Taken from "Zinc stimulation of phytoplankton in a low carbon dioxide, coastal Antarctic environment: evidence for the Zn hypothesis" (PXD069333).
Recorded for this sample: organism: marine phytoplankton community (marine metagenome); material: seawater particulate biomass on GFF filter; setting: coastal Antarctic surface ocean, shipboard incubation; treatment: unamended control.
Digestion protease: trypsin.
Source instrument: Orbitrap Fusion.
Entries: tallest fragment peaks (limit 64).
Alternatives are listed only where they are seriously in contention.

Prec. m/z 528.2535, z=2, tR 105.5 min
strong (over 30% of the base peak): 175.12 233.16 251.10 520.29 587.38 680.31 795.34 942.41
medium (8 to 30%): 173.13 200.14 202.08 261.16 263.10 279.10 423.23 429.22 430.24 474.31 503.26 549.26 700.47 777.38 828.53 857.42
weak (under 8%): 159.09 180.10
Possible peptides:
#1 LFDC[+57.0215]PTFR (0.99)
Monoisotopic mass: 1054.4906 Da
Error: +1.7 ppm
Cleavages seen: 6 of 7
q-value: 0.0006
Neutral mass: 1054.492 Da
Marked peaks: y5 (680.31), y6 (795.34), a2 (233.16), y4 (520.29), y1 (175.12), y7 (942.41), y4-NH3 (503.26), b2 (261.16), y3 (423.23), int(FD) (263.10)